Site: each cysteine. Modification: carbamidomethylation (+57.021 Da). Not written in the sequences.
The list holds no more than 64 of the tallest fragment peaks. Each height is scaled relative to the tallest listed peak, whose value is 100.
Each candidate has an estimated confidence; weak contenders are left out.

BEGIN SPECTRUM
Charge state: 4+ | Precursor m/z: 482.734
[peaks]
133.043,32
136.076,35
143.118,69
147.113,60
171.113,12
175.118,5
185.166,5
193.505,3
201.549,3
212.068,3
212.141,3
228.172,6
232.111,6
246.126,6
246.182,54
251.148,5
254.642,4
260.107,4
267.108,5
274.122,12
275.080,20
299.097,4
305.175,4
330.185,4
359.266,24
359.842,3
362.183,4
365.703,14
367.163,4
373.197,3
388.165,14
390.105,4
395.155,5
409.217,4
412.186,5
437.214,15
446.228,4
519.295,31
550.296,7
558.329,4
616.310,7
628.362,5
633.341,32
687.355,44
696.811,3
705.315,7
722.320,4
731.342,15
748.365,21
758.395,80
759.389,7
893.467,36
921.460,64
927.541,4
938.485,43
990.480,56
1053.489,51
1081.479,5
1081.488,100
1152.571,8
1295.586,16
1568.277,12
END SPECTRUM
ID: GIEHIHAYCVDNCLVK [99%]
Share of listed intensity explained: 80%
Cleavages seen: 13 of 15
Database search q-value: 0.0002
Source protein: UDP-N-acetylglucosamine diphosphorylase (BJF96_g807, A0A2J8F5S4)
Species: Verticillium dahliae
Fragment assignments:
147.113 → y1 +K
246.182 → y2 +V
359.266 → y3 +L
519.295 → y4 +C
633.341 → y5 +N
748.365 → y6 +D
171.113 → b2 +GI
437.214 → b4 +EH
550.296 → b5 +I
687.355 → b6 +H
758.395 → b7 +A
921.460 → b8 +Y
1081.488 → b9 +C
1295.586 → b11 +VD
705.315 → b12++ +N
228.172 → y2-H2O
616.310 → y5-NH3
731.342 → y6-NH3
696.811 → b12-NH3++
143.118 → a2
409.217 → a4
893.467 → a8
1053.489 → a9
232.111 → int CV-CO
246.126 → int CL-CO
251.148 → int HI
260.107 → int CV
267.108 → int EH
274.122 → int CL
275.080 → int NC
388.165 → int NCL
390.105 → int DNC
133.043 → C(cam) immonium
136.076 → Y immonium

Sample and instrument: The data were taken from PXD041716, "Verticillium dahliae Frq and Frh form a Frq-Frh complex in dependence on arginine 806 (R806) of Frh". The sample under study is from Verticillium dahliae JR2. Enzyme used for proteolysis: trypsin. Acquisition instrument: Q Exactive HF. The software merged each recognised isotope cluster into one peak at charge 1.